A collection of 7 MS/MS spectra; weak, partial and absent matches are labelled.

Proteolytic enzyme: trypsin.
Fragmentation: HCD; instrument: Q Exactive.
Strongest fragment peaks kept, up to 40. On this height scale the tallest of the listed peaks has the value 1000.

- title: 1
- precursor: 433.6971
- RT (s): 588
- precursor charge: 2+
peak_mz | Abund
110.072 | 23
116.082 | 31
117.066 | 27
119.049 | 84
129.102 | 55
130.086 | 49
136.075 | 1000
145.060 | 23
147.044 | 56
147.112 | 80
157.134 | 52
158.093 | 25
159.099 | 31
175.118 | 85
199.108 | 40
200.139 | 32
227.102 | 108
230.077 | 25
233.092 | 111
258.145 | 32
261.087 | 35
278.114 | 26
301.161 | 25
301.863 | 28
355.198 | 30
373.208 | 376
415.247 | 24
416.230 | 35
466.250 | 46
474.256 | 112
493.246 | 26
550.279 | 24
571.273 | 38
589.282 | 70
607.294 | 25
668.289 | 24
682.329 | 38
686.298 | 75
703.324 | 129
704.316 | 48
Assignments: 129.102 is y1-H2O, 130.086 is y1-NH3, 136.075 is imm. Y, 147.112 is y1, 199.108 is internal TP, 227.102 is internal PE, 230.077 is internal ND, 258.145 is y2-H2O, 261.087 is b2-NH3, 278.114 is b2, 355.198 is y3-H2O, 373.208 is y3, 474.256 is y4, 571.273 is y5-H2O, 589.282 is y5, 686.298 is y6-NH3, 703.324 is y6
Peptide: YNDTPEK, 99%

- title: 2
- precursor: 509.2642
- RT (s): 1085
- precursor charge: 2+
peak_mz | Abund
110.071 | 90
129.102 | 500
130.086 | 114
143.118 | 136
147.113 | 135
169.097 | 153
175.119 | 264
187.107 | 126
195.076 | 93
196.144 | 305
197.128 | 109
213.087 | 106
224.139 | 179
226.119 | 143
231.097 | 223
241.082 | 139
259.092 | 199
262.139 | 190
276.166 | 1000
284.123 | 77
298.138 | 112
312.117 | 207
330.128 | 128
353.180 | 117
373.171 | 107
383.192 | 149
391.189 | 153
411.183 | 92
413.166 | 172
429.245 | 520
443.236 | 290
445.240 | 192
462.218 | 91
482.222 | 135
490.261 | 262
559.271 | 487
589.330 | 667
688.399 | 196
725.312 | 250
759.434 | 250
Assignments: 175.119 is y1, 231.097 is a2, 241.082 is b2-H2O, 259.092 is b2, 276.166 is y2, 312.117 is b3-H2O, 330.128 is b3, 391.189 is y3, 411.183 is b4-H2O, 490.261 is y4, 589.330 is y5, 688.399 is y6, 759.434 is y7
Peptide: EEAVVVDTR, 99%

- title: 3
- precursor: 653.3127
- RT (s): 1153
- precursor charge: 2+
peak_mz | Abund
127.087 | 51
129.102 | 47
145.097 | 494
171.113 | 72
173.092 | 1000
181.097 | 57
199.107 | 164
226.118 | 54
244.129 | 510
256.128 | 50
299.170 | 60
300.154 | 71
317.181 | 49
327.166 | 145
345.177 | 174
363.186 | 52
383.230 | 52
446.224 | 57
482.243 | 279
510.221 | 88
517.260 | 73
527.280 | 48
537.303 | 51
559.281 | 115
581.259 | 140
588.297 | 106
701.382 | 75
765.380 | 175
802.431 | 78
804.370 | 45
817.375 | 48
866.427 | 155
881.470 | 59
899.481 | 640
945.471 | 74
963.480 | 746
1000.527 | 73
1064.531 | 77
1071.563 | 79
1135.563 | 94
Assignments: 129.102 is y1-H2O, 804.370 is y7
Peptide: DATTLEEAQEAK, 60%

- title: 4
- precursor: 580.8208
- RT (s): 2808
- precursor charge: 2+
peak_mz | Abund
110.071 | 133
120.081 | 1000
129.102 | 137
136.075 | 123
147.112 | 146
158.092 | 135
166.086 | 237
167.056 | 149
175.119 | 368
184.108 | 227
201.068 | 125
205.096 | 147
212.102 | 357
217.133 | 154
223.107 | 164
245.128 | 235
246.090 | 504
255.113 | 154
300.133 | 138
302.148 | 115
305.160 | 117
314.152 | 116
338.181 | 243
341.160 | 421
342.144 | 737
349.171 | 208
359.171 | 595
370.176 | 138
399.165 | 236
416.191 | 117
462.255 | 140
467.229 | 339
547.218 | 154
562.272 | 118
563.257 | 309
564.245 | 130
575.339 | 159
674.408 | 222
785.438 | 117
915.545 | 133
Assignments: 129.102 is y1-H2O, 147.112 is y1, 246.090 is b2, 341.160 is b3-H2O, 342.144 is b3-NH3, 349.171 is y3, 359.171 is b3, 462.255 is y4, 575.339 is y5, 674.408 is y6, 785.438 is y7-NH3, 915.545 is y8
Peptide: MNIQVLLSDK, 99%

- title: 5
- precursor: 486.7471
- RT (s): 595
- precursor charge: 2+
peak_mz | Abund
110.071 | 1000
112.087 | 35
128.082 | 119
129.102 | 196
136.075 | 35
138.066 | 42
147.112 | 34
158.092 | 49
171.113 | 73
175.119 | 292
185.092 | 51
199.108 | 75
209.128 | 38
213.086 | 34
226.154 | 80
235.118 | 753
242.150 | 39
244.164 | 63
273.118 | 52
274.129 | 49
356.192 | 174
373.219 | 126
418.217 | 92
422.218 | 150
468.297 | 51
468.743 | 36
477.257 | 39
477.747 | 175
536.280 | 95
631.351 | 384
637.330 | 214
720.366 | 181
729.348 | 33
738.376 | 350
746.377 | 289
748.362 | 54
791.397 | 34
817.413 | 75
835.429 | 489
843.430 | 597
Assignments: 110.071 is imm. H, 112.087 is imm. R-NH3, 136.075 is imm. Y, 158.092 is y1-NH3, 171.113 is internal PT-CO, 175.119 is y1, 199.108 is internal PT, 235.118 is b2, 356.192 is y3-NH3, 373.219 is y3, 418.217 is y7^2+, 477.747 is precursor-H2O^2+, 536.280 is y4, 637.330 is y5, 720.366 is y6-H2O, 738.376 is y6, 817.413 is y7-H2O, 835.429 is y7
Peptide: HPTTYPTR, 99%

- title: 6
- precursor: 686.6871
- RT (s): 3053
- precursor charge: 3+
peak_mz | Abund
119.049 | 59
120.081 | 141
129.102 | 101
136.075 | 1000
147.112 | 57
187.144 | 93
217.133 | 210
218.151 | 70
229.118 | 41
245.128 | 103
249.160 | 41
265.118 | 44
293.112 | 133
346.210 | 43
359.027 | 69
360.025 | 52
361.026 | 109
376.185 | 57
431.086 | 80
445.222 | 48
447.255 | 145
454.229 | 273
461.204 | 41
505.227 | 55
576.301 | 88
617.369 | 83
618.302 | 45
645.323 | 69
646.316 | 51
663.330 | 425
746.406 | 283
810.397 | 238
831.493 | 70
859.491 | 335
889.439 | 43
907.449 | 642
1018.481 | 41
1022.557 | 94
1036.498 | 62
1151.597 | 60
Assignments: 120.081 is imm. F, 129.102 is y1-H2O, 136.075 is imm. Y, 147.112 is y1, 217.133 is internal PF-CO, 218.151 is y2, 229.118 is internal VE, 245.128 is internal PF, 265.118 is internal YE-CO, 293.112 is internal YE, 346.210 is y3, 376.185 is internal EFV, 445.222 is y8-H2O^2+, 447.255 is y4, 454.229 is y8^2+, 461.204 is internal EPFS, 505.227 is internal EFVE, 576.301 is y5, 617.369 is b5, 645.323 is y6-H2O, 663.330 is y6, 746.406 is b6, 810.397 is y7, 831.493 is a7, 859.491 is b7, 889.439 is y8-H2O, 907.449 is y8, 1018.481 is y9-H2O, 1022.557 is b8, 1036.498 is y9, 1151.597 is b9
Peptide: KIEFVEIYEPFSETQAK, 99%

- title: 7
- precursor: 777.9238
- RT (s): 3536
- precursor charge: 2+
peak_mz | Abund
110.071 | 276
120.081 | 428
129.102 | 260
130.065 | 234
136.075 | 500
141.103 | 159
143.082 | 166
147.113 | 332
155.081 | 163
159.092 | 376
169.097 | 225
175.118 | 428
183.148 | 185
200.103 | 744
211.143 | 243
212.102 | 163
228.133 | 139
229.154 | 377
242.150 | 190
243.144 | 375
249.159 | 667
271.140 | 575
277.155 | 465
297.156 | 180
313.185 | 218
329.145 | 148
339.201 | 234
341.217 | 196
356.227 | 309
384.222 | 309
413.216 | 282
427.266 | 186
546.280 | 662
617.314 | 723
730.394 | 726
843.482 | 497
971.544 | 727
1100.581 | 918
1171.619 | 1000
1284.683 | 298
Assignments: 143.082 is b2, 159.092 is imm. W, 175.118 is y1, 200.103 is b3, 242.150 is internal QL, 243.144 is a4, 271.140 is b4, 313.185 is internal AGAL, 329.145 is internal AEQ, 356.227 is a5, 384.222 is b5, 546.280 is y4, 617.314 is y5, 730.394 is y6, 843.482 is y7, 971.544 is y8, 1100.581 is y9, 1171.619 is y10
Peptide: AAGALAEQLLAGWQR, 99%